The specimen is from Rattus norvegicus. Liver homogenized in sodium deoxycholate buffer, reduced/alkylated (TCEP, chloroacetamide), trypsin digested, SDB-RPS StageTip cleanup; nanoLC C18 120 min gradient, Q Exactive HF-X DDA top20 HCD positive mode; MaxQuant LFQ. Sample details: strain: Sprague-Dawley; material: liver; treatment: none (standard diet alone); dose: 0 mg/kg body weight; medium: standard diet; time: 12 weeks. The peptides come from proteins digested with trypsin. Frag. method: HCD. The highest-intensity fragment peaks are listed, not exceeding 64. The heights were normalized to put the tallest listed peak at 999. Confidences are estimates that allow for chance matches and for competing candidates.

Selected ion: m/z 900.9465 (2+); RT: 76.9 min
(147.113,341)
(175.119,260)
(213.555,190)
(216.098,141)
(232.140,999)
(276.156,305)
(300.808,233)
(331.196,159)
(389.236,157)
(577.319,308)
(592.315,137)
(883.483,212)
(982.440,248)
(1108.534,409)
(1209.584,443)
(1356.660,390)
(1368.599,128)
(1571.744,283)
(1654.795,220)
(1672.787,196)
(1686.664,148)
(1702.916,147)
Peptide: KTSQFTSSDLESTLEK
Conf.: near certain
Calculated monoisotopic mass: 1799.8789 Da
Cleavages seen: 10 of 15
From protein: Leucine-rich PPR motif-containing protein, mitochondrial (Lrpprc, Q5SGE0)
Protein positions: 654-669
Taxon: Rattus norvegicus
Residues whose order the peaks leave open: S3-Q4, S7-D9, L10-E11, S12-T13
Fragment assignments:
m/z 147.11: y(1)
m/z 276.16: y(2)
m/z 389.24: y(3)
m/z 577.32: y(5)
m/z 1108.53: y(10)
m/z 1209.58: y(11)
m/z 1356.66: y(12)
m/z 1571.74: y(14)
m/z 1672.79: y(15)
m/z 592.32: b(5)
m/z 982.44: b(9)
m/z 1654.80: b(15)
m/z 216.10: SQ internal